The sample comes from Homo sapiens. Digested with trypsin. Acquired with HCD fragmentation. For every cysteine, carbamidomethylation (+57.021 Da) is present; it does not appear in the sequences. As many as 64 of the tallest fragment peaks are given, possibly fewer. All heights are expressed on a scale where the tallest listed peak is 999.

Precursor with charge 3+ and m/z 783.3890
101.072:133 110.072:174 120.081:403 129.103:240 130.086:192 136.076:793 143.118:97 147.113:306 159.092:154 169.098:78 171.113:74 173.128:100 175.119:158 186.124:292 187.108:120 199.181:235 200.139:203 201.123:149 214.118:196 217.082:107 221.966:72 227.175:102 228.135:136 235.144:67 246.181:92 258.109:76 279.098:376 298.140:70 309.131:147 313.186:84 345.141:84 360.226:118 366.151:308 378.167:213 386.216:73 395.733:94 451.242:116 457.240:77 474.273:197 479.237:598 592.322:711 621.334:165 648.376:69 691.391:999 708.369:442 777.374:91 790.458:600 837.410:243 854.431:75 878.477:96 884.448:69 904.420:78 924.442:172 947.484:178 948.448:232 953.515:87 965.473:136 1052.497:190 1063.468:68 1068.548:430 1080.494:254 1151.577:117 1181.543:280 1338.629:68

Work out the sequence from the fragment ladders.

Given a precursor m/z of 783.3890 and a charge of 3+, the neutral mass equals 2347.145 Da.

y ladder as read from the C-terminus, with water plus a proton (19.018) as the base:
y1 147.113: +128.095 = K
y2 246.181: +99.068 = V
y3 360.226: +114.045 = N
y5 621.334: +261.108 = a gap that could be F + N
y6 708.369: +87.035 = S
y7 837.410: +129.041 = E
y8 965.473: +128.063 = Q
y9 1080.494: +115.021 = D
y10 1181.543: +101.049 = T
Last y ion to MH+: 1166.61 = an open gap

Start at 1.007 (a proton) and follow the b series from the N-terminus:
b? 309.131: +308.124 = an open gap
b? 366.151: +57.020 = G
b? 479.237: +113.086 = L/I
b? 592.322: +113.085 = L/I
b? 691.391: +99.069 = V
b? 790.458: +99.067 = V
b? 953.515: +163.057 = Y
b? 1068.548: +115.033 = D

Between the cleavages of b 1068.548 and y 1181.543, by the precursor mass: 99.07 = V

These singly charged ions give only part of the sequence: {308.124}GLLVVYDVTDQES{261.108}NVK. I and L are not distinguished.

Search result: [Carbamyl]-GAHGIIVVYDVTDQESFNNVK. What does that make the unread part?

[Carbamyl]-GAH accounts for the 308.124 gap (calc. 308.123).
FN accounts for the 261.108 gap (calc. 261.111).
Calculated mass 2347.144 Da; observed 2347.145 Da.

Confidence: near certain, 99%
Annotated peaks:
| m/z | ion |
|---|---|
| 691.391 | b7 |
| 136.076 | imm. Y |
| 592.322 | b6 |
| 790.458 | b8 |
| 479.237 | b5 |
| 708.369 | y6 |
| 1068.548 | b10 |
| 120.081 | imm. F |
| 279.098 | YD internal |
| 366.151 | b4 |
| 147.113 | y1 |
| 186.124 | NV-CO internal |
| 1181.543 | y10 |
| 1080.494 | y9 |
| 837.410 | y7 |
| 129.103 | y1-H2O |
| 199.181 | II-CO internal |
| 948.448 | y8-NH3 |
| 378.167 | VYD internal |
| 214.118 | NV internal |
| 130.086 | y1-NH3 |
| 110.072 | imm. H |
| 621.334 | y5 |
| 201.123 | VT internal |
| 309.131 | b3 |
| 965.473 | y8 |
| 101.072 | imm. Q |
| 360.226 | y3 |
| 451.242 | a5 |
| 217.082 | TD internal |
| 227.175 | II internal |
| 173.128 | VT-CO internal |
| 143.118 | GI-CO internal |
| 395.733 | b8++ |
| 246.181 | y2 |
| 953.515 | b9 |
| 345.141 | TDQ internal |
| 457.240 | y4-NH3 |
| 258.109 | QE internal |
| 171.113 | GI internal |
| 1063.468 | y9-NH3 |